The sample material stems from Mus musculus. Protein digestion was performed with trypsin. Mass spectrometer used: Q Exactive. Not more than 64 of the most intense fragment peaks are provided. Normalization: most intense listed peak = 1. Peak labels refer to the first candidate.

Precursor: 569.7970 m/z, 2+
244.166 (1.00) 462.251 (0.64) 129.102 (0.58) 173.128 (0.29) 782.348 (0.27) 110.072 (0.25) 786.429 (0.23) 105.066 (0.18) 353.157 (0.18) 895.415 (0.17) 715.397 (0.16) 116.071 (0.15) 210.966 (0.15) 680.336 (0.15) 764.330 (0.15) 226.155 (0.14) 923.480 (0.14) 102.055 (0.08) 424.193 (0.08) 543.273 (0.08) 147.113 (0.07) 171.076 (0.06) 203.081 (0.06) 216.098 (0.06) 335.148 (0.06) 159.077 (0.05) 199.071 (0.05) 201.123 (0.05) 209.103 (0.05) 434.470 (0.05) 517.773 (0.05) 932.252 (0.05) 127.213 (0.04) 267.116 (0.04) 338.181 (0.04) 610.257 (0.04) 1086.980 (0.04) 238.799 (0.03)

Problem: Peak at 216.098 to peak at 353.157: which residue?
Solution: The spacing comes out at 137.059. That corresponds to histidine (H), residue mass 137.059.

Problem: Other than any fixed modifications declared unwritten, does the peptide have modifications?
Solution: No reportable modification.

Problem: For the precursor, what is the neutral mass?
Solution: 1137.579 Da; that is (m/z − 1.00728) times 2.

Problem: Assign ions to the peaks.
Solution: 110.072 = imm H, 129.102 = y1-H2O, 147.113 = y1, 199.071 = b2-NH3, 209.103 = internal HA, 216.098 = b2, 226.155 = y2-H2O, 244.166 = y2, 335.148 = b3-H2O, 353.157 = b3, 424.193 = b4, 462.251 = y9^2, 517.773 = y10-NH3^2, 610.257 = b6, 715.397 = y7, 764.330 = b8-H2O, 782.348 = b8, 786.429 = y8

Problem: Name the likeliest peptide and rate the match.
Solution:
1. SQHAADTALPK, 0.99

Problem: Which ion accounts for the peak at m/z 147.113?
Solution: mz=147.113; ion=y1; description=the last residue (K), charge 1+

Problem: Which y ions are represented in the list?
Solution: y1, y2, y7, y8 and y9.